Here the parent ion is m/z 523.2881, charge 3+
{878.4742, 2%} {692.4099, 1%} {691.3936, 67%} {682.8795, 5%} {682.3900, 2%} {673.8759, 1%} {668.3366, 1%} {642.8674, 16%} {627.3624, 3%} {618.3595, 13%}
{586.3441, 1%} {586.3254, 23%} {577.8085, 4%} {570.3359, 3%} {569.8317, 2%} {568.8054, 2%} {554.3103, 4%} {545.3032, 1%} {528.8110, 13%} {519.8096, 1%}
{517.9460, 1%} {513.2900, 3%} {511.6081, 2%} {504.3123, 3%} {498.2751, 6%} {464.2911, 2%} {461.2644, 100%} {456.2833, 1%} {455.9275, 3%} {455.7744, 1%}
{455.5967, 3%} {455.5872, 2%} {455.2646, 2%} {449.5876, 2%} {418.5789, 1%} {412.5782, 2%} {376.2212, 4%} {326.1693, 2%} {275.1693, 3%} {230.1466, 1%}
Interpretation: GEPIDERGPIKTKQ
Conf.: 0.99
PTMs: none
Theoretical neutral mass: 1566.8366 Da
Precursor mass error: +3.8 ppm
Backbone bonds with an ion: 8 of 13
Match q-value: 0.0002
From protein: ATP synthase F(1) complex catalytic subunit beta, mitochondrial (Atp5f1b, P56480)
Location: 149-162
Species: Mus musculus
Peak identities:
| m/z | ion |
|---|---|
| 461.2644 | y12+++ |
| 691.3936 | y12++ |
| 586.3254 | y10++ |
| 642.8674 | y11++ |
| 528.8110 | y9++ |
| 682.8795 | y12-NH3++ |
| 376.2212 | y3 |
| 577.8085 | y10-NH3++ |
| 275.1693 | y2 |
| 504.3123 | y4 |
| 682.3900 | y12-H2O++ |
| 464.2911 | y8++ |
| 326.1693 | int(PID) |
| 455.7744 | y8-NH3++ |
| 668.3366 | int(PIDERG) |
| 519.8096 | y9-H2O++ |

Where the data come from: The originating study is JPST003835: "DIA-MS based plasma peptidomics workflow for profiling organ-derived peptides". Derived from Mus musculus. Experimental condition: material: cerebellum; extract: endogenous peptide extract. Which protease was used? None; the peptides were measured undigested. Analysis was carried out on timsTOF HT.